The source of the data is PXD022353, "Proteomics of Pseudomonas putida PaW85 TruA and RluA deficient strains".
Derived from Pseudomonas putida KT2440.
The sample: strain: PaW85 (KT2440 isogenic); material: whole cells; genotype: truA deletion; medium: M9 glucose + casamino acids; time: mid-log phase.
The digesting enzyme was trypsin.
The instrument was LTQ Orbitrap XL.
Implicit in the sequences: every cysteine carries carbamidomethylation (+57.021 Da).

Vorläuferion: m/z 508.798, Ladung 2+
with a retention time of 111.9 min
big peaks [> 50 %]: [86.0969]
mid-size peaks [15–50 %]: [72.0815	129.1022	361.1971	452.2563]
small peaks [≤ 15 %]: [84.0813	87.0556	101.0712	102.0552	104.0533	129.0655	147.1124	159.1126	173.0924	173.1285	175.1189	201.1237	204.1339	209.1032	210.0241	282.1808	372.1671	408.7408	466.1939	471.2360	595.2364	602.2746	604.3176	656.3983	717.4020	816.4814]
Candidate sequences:
  ISVLKDWR (very strong, 99%)
Molecular formula: C47H77N13O12
Intensity explained: 71%
Backbone bonds with an ion: 6 of 7
Species: Pseudomonas putida
Precursor neutral mass: 1015.581 Da
Order taken from the database: K5-D6
Labelled peaks: imm V at 72.0815 | imm K-NH3 at 84.0813 | imm L/I at 86.0969 | a2 at 173.1285 | y1 at 175.1189 | b2 at 201.1237 | b3-H2O at 282.1808 | y2 at 361.1971 | y6²⁺ at 408.7408 | y7²⁺ at 452.2563 | y4 at 604.3176 | b6 at 656.3983 | y5 at 717.4020